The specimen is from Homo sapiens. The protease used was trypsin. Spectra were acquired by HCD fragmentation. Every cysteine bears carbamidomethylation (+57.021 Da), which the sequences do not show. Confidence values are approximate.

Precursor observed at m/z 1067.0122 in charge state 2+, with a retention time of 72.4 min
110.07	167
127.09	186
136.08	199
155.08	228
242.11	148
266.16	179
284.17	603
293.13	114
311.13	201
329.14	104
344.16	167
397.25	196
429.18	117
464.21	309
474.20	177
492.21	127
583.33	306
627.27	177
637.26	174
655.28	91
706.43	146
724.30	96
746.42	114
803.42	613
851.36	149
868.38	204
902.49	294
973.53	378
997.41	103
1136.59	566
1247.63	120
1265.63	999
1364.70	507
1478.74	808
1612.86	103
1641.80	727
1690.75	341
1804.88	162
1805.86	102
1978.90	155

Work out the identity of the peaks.
y10 1265.63
y12 1478.74
y13 1641.80
y6 803.42
y2 284.17
y9 1136.59
y11 1364.70
y8 973.53
a5 464.21
y4 583.33
y7 902.49
b2 155.08
b8 868.38
b4-H2O 311.13
imm Y 136.08
y3 397.25
a2 127.09
y2-H2O 266.16
b5-H2O 474.20
b6-H2O 637.26
imm H 110.07
y14 1804.88
b8-NH3 851.36
b3 242.11
b5 492.21
b4 329.14

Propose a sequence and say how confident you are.
GPSSYYNVEYAVGYWIHK
Reliability: firm

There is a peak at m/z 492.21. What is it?
m/z 492.21: b5, the first 5 residues (GPSSY), charge 1+.

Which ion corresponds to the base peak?
The peak at m/z 1265.63 comes from y10, that is, the last 10 residues (EYAVGYWIHK), charge 1+.

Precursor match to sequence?
theoretical_mz=1067.0074; error=+4.5 ppm.